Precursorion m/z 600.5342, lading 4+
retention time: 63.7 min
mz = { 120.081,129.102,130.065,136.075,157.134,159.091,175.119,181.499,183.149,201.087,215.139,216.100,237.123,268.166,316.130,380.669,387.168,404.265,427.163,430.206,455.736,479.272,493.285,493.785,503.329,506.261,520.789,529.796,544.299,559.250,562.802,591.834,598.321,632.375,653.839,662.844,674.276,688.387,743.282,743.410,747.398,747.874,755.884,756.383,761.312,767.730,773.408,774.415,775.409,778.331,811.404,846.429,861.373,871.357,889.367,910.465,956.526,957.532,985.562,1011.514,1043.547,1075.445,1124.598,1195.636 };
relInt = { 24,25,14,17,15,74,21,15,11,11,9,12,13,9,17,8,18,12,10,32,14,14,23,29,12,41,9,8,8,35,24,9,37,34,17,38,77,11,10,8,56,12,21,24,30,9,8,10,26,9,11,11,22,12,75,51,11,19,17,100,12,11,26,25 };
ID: RTGDEDSQWEAITYDEVTKR
Estimated probability: 99%
PTMs: none
Chemical formula: C101H155N29O39
Error: +1.7 ppm
Intensity explained: 71%
Cleavages seen: 15 of 19
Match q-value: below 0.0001
From protein: Transmembrane protein (TGME49_245610, S8G007)
Residues: 481-500
Organism: Toxoplasma gondii
Order taken from the database: R1-D4, T18-K19
Fragment annotation:
y1	175.119
y3	404.265
y4	503.329
y5	632.375
y6	747.398
y7	910.465
y7 2+	455.736
y8	1011.514
y8 2+	506.261
y9	1124.598
y9 2+	562.802
y10	1195.636
y10 2+	598.321
y11 2+	662.844
y12 2+	755.884
b4	430.206
b5	559.250
b6	674.276
b7	761.312
b8	889.367
b9	1075.445
y11-H2O 2+	653.839
y13-NH3 2+	811.404
b8-H2O	871.357
a8	861.373
internal EA	201.087
internal IT	215.139
internal SQ	216.100
internal WE	316.130
internal WEA	387.168
imm Y	136.075
imm W	159.091
y12 2+ 13C	756.383

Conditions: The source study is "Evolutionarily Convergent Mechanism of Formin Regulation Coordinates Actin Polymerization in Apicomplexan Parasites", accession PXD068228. Organism of origin: Toxoplasma gondii ME49. Recorded for this sample: strain: ME49; extract: in-gel tryptic digest. The proteins underwent trypsin digestion. Mass spectrometer used: Orbitrap Eclipse.